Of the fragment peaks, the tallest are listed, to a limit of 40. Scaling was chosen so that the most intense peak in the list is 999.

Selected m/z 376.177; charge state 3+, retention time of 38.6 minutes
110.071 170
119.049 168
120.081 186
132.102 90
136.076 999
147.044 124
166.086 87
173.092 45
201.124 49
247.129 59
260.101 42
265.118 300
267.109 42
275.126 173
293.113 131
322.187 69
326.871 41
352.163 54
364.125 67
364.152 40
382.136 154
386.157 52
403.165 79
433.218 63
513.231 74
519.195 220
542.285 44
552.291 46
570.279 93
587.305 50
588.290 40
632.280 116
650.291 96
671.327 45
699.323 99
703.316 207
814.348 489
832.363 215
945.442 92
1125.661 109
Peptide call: YEAIHHEDL
Assignment confidence: 99%
Modified residues: none
Molecular formula: C50H71N13O17
Calculated monoisotopic mass: 1125.5091 Da
Matched intensity: 54%
Bonds covered: 6 of 8
Taxon: Homo sapiens
Annotated peaks:
H immonium	110.071
y1+	132.102
Y immonium	136.076
y2+	247.129
a2+	265.118
internal-HE	267.109
internal-HH	275.126
b2+	293.113
internal-AIH	322.187
internal-HED-H2O	364.125
b3+	364.152
internal-HED	382.136
y4+	513.231
internal-HHED	519.195
y5-H2O+	632.280
y5+	650.291
y8-H2O+	945.442

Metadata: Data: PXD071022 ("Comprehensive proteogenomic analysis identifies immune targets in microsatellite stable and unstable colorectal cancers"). Sample from Homo sapiens. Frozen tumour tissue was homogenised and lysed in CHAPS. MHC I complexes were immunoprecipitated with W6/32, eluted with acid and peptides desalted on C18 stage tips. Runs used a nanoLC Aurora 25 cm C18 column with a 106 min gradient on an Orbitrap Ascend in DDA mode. Digestion: none; peptides measured without protease treatment. Run on Orbitrap Ascend.